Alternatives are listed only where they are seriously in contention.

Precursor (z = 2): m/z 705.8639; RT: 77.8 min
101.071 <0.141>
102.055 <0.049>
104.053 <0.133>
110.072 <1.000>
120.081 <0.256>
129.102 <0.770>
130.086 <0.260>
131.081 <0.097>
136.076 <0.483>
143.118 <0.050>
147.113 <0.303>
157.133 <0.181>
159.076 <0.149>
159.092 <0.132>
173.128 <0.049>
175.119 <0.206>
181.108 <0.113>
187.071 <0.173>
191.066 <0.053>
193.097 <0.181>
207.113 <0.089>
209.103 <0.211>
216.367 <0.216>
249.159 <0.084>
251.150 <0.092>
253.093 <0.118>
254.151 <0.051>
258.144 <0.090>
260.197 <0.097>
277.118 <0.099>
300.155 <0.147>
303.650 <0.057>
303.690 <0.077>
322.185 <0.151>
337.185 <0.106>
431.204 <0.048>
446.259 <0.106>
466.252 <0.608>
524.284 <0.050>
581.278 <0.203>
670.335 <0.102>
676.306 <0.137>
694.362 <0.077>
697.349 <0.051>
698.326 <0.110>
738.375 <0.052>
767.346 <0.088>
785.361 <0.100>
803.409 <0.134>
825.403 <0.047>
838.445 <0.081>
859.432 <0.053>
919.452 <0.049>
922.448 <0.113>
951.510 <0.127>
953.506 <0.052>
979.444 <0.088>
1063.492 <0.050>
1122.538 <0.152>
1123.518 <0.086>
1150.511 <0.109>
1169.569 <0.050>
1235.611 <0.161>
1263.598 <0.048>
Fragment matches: 147.11 is y1, 446.26 is y4, 129.10 is y1-H2O, 130.09 is y1-NH3, 258.14 is y2-H2O, 193.10 is a2, 697.35 is precursor-NH3++, 101.07 is imm(Q), 102.06 is imm(E), 120.08 is imm(F), 136.08 is imm(Y)
ID: GYQENIFLGIEK - 60%

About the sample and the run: Material from Streptococcus mutans serotype C was analysed. Experimental condition: material: cytoplasmic membrane; medium: Terleckyj defined medium; genotype: wild type. The enzyme used for digestion was trypsin. Acquired on Q Exactive HF.